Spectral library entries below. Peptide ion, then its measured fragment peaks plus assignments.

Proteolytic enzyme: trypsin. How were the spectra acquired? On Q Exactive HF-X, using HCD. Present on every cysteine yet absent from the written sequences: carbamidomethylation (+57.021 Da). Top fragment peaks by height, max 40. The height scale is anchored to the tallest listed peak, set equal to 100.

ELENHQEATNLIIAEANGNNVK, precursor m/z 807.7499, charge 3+
147.115	11	y1
185.131	13	int(IA)
199.183	11	int(LI-28)
201.090	8	int(EA)
216.101	10	int(TN)
227.178	9	int(LI)
243.138	7	b2
360.230	8	y3
517.739	12	b9-18(2+)
531.296	20	y5
566.250	8	?
574.760	32	b10-18(2+)
583.766	50	b10(2+)
617.802	8	?
626.311	14	?
631.303	26	b11-18(2+)
640.309	100	b11(2+)
645.341	35	y6
696.852	14	b12(2+)
716.378	48	y7
751.348	7	b6
827.414	7	y8-18
828.401	7	y8-17
845.423	55	y8
862.383	7	b7-18
880.392	10	b7
899.432	11	y9-17
916.461	89	y9
933.418	7	b8-18
951.433	12	b8
1012.526	9	y10-17
1029.547	88	y10
1034.466	7	b9-18
1052.478	10	b9
1142.637	17	y11
1148.513	11	b10-18
1166.525	30	b10
1261.595	7	b11-18
1279.609	37	b11
1392.693	16	b12
Reliability: 99%

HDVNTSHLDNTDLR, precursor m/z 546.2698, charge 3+
110.073	100	imm. H
120.083	12	?
129.104	22	?
136.078	14	?
141.104	10	?
147.115	10	?
152.073	19	?
169.100	10	?
175.122	20	y1
186.127	8	?
200.106	11	?
204.137	12	?
234.127	16	?
253.096	20	b2
262.122	9	?
288.207	87	y2
300.917	7	?
382.182	11	?
387.175	9	b7-18(2+)
396.182	21	b7(2+)
399.214	9	?
431.195	8	?
476.732	10	?
510.243	9	b9(2+)
510.742	15	?
512.309	14	?
611.375	17	?
618.327	9	y5
636.280	13	b6-18
654.296	14	b6
675.298	15	b12(2+)
682.410	16	?
733.357	31	y6
750.370	9	y13(2+)
783.453	10	?
824.363	13	?
830.424	22	?
846.442	23	y7
879.388	7	?
923.420	9	?
Reliability: 99%